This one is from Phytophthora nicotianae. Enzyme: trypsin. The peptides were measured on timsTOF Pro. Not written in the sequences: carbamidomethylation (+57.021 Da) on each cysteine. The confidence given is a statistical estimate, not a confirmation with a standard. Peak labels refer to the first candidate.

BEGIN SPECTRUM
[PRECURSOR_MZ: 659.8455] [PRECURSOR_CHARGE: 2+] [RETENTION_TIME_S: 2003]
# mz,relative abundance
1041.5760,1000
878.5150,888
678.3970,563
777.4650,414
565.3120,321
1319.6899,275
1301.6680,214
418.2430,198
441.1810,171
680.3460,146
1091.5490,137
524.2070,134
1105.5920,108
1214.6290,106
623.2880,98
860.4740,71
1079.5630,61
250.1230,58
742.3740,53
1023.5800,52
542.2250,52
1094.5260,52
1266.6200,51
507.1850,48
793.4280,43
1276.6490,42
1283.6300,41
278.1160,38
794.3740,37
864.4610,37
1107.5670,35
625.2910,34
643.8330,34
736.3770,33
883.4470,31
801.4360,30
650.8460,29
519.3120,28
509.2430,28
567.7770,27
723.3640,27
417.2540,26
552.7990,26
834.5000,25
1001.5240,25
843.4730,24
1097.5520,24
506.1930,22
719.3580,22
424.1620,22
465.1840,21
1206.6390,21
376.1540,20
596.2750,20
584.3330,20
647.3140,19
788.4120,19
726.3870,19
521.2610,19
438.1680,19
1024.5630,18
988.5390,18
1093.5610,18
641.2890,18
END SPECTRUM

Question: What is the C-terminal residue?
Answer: Arginine (R).

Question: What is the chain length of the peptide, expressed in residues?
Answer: The peptide is 11 residues long.

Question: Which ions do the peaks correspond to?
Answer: {"418.2430": "y4", "565.3120": "y5", "678.3970": "y6", "777.4650": "y7", "878.5150": "y8", "1041.5760": "y9", "278.1160": "b2", "441.1810": "b3", "542.2250": "b4", "641.2890": "b5", "623.2880": "b5-18", "736.3770": "b6-18", "883.4470": "b7-18", "250.1230": "a2", "650.8460": "p-18(2+)", "417.2540": "internal-VLFG"}

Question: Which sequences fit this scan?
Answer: NYYTVLFGVSR
P(correct): 99%
Next best: none close

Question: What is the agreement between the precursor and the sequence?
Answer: That is an error of +3.6 ppm, since the calculated m/z is 659.8431.

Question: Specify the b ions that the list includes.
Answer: b2, b3, b4 and b5.